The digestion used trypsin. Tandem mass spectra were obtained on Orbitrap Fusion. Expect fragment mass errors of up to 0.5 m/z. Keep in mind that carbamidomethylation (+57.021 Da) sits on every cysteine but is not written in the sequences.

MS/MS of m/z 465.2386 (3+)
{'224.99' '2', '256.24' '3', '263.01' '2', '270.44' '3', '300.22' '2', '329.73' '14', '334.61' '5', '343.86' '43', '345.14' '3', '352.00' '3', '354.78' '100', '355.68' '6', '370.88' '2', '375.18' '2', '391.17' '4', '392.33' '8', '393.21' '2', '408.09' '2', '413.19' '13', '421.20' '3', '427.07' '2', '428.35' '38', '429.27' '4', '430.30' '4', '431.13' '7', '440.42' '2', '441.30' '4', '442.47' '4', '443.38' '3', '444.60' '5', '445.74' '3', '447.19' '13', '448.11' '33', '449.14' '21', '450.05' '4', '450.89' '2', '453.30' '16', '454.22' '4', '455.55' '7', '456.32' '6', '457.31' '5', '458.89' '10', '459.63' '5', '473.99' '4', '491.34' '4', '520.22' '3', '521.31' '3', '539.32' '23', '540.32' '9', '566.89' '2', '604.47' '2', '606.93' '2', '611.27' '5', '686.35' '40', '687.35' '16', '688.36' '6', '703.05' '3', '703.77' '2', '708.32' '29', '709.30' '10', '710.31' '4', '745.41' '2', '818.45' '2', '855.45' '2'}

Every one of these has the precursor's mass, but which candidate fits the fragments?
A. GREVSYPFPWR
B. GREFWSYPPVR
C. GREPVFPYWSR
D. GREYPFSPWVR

The answer is GREPVFPYWSR, option C.

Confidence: confident, 99%
Ion assignments:
- y3, 448.11
- y4, 611.27
- y5, 708.32
- y5++, 354.78
- y6, 855.45
- y6++, 428.35
- b5, 539.32
- b6, 686.35
- b6++, 343.86
- b7++, 392.33
- b9++, 566.89
- b5 isotope, 540.32
- b6 isotope, 687.35
- y5 isotope, 709.30